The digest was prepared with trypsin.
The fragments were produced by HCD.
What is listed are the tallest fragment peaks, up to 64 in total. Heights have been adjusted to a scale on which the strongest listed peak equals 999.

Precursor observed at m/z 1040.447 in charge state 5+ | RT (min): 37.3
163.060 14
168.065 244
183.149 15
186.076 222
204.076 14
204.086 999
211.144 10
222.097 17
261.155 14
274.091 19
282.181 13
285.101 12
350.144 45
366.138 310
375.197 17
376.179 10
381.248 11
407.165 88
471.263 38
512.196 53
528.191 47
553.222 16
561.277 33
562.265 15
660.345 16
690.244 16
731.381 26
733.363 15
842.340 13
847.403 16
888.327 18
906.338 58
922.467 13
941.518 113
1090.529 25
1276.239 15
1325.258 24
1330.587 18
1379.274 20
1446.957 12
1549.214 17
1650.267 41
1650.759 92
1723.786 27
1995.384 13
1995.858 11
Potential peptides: {"M[Oxidation]HYDQSQPPYYNVTAMNVPIAVWNGGK plus an N-glycan near 2102 Da; its composition is open": 0.90}
Fragment matches: [(168.07, "HexNAc-2H2O oxonium"), (183.15, "PI-CO internal"), (186.08, "HexNAc-H2O oxonium"), (204.09, "HexNAc oxonium"), (211.14, "PI internal"), (261.16, "y3"), (282.18, "PIA internal"), (285.10, "b2"), (366.14, "HexHexNAc oxonium"), (375.20, "y4"), (381.25, "VPIA internal"), (471.26, "y9 2+"), (512.20, "HexHexNAcFuc oxonium"), (528.19, "Hex2HexNAc oxonium"), (561.28, "y5"), (660.35, "y6"), (731.38, "y7"), (842.34, "b7-CH4SO"), (888.33, "b7-H2O"), (906.34, "b7"), (941.52, "y9"), (1276.24, "Y4 3+"), (1650.27, "Y1 2+"), (1650.76, "Y1 2+ 13C")]